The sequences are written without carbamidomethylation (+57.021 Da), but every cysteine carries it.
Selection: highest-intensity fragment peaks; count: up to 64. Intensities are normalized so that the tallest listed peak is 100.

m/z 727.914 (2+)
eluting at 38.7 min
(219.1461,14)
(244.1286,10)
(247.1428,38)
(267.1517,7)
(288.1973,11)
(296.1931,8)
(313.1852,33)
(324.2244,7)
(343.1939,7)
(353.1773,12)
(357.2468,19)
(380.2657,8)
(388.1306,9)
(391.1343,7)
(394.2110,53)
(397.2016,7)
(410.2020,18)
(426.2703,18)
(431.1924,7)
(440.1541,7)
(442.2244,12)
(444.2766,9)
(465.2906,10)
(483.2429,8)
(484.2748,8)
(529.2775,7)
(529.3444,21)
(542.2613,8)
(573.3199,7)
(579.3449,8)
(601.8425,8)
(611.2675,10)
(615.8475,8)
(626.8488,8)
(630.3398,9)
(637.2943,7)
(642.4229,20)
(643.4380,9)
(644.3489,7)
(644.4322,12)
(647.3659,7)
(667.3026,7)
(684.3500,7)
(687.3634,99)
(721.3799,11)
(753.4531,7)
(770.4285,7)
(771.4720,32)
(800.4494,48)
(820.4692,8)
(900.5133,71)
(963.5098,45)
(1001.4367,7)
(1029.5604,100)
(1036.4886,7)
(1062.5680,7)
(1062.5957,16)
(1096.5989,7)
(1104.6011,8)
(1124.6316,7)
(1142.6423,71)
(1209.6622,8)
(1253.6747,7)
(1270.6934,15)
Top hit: ALQLEEELIQLR, probability 0.99
Mods: none; Chemical formula: C64H111N17O21; Share of listed intensity explained: 39%; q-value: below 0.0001; Residues whose order the peaks leave open: A1-L2, I9-Q10, L11-R12
Labelled peaks:
y2 288.1973
b3 313.1852
b4 426.2703
int LQLE 484.2748
y4 529.3444
y10-H2O²⁺ 626.8488
y5 642.4229
b6 684.3500
y6-H2O 753.4531
y6 771.4720
y7 900.5133
y8 1029.5604
y9-H2O 1124.6316
y9 1142.6423
y10-NH3 1253.6747
y10 1270.6934

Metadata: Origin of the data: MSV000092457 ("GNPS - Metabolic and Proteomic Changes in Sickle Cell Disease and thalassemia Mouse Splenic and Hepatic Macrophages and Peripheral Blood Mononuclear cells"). The specimen is from Mus musculus. The study asks how macrophage metabolism and proteome are reprogrammed in two mouse models of beta-globin disorders: Berkeley sickle cell mice (Berk-ss) and beta-thalassemia mice (Hbbth3/+). Both are compared with background C57BL6/J mice. Spleen macrophages, liver macrophages and peripheral blood mononuclear cells were profiled by metabolomics and proteomics. Conditions of this sample: material: spleen macrophages; health: beta-thalassemia; genotype: Hbbth3/+ (heterozygous beta1/beta2 globin deletion). The proteins were cleaved with trypsin. Instrument | timsTOF Pro 2.